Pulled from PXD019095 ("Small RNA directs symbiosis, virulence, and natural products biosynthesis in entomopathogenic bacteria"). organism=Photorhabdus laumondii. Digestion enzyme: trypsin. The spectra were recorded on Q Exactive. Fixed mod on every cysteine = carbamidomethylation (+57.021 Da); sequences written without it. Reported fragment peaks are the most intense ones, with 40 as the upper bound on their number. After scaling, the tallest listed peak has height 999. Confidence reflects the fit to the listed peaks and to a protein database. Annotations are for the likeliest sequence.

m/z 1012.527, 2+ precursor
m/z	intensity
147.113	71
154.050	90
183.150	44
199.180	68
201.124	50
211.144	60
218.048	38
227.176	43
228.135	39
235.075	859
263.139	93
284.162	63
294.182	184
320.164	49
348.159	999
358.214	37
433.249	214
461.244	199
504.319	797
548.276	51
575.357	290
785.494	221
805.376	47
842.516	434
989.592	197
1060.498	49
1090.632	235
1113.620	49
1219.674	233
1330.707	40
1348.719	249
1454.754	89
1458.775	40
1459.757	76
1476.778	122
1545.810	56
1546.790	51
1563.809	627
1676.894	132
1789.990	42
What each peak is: 147.11 [y(1)], 294.18 [y(2)], 504.32 [y(4)], 575.36 [y(5)], 785.49 [y(7)], 842.52 [y(8)], 989.59 [y(9)], 1090.63 [y(10)], 1219.67 [y(11)], 1348.72 [y(12)], 1476.78 [y(13)], 1563.81 [y(14)], 1676.89 [y(15)], 1789.99 [y(16)], 235.08 [b(2)], 348.16 [b(3)], 461.24 [b(4)], 548.28 [b(5)], 805.38 [b(7)], 1330.71 [y(12)-H2O], 1458.78 [y(13)-H2O], 1459.76 [y(13)-NH3], 1545.81 [y(14)-H2O], 1546.79 [y(14)-NH3], 284.16 [b(3)-CH4SO], 320.16 [a(3)], 433.25 [a(4)], 183.15 [int(PI-CO)], 199.18 [int(LI-CO)], 201.12 [int(IS)], 211.14 [int(PI)], 227.18 [int(LI)], 358.21 [int(PLF)]
Peptide call: SM[+15.9949]LISQEETFGPIAPLFK
Probability correct: 0.99
Intensity explained: 94%
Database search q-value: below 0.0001
Precursor neutral mass: 2023.039 Da
Stretches of unproven order: S1-M2, P12-I13, P15-L16